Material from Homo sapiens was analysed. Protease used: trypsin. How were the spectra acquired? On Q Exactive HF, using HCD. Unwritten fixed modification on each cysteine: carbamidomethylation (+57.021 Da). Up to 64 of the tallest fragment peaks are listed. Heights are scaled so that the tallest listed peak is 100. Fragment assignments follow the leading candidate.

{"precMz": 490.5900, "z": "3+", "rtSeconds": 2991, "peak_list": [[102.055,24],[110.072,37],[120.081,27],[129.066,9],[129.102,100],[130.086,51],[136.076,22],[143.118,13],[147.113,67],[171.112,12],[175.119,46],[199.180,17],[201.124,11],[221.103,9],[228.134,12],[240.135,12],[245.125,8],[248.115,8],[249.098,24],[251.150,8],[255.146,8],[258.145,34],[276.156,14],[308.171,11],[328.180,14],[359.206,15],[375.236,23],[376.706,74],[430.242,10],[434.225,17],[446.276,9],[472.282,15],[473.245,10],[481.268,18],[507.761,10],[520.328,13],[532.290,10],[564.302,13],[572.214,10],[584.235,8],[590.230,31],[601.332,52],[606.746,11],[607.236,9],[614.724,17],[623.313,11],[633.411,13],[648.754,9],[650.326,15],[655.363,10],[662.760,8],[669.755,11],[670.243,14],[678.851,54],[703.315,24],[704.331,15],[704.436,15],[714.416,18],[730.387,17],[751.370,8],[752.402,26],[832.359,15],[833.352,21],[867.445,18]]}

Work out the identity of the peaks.
175.12: y1; 359.21: y3; 730.39: y6; 867.45: y7; 434.23: y7^2+; 507.76: y8^2+; 564.30: y9^2+; 650.33: y11^2+; 171.11: b2; 228.13: b3; 245.13: y2-17; 143.12: a2; 102.06: E immonium; 110.07: H immonium; 120.08: F immonium

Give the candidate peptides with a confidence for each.
LGGDLFHENKPSR
Assignment confidence: 0.99

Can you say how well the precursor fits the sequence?
Theory gives m/z 490.5880; the error is then +4.0 ppm.

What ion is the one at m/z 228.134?
The ion b3 accounts for m/z 228.134: the first 3 residues (LGG), charge 1+.